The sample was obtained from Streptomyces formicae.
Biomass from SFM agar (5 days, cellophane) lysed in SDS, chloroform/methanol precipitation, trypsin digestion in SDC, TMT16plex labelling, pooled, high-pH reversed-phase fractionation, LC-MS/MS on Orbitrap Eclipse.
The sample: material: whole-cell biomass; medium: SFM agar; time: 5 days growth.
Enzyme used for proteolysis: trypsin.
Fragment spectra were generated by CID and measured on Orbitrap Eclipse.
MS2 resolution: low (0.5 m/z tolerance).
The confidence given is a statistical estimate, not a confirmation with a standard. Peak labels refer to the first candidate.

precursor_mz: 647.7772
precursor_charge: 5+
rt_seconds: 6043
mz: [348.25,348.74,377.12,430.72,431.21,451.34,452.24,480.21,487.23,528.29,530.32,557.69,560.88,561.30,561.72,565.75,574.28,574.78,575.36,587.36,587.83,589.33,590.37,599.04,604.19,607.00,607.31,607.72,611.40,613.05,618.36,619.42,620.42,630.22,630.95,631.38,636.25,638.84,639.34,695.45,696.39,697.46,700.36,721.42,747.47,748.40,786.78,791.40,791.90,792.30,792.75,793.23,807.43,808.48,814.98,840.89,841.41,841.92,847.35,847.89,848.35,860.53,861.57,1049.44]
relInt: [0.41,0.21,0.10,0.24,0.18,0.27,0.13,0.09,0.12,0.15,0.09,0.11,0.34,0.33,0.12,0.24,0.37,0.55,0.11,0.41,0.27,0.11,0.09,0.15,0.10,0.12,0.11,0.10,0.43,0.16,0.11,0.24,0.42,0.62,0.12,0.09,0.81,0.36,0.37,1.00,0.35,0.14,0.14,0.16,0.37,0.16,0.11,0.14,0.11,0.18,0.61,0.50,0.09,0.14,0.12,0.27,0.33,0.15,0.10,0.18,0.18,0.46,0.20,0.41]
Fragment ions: 348.25 y3^2, 451.34 y1, 487.23 b2-18, 618.36 b3, 695.45 y3, 696.39 y3 isotope, 721.42 b11^2, 747.47 b4, 748.40 b4 isotope, 792.75 y16^3, 860.53 b5, 861.57 b5 isotope
Likeliest peptide: (+304.21)-VTLELPADGQLFTFGDK(+304.21)VPFK(+304.21)
Reliability: 90%
Also possible: none close
PTMs: a TMTpro tag on the N-terminus, a TMTpro tag on K17 and a TMTpro tag on K21; Formula: C134[13C]21H243N27[15N]6O40; Error: -0.8 ppm; Backbone bonds with an ion: 6 of 20; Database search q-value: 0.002; Protein: Cytochrome (KY5_6931, A0A291QJP6); Observed mass: 3233.850 Da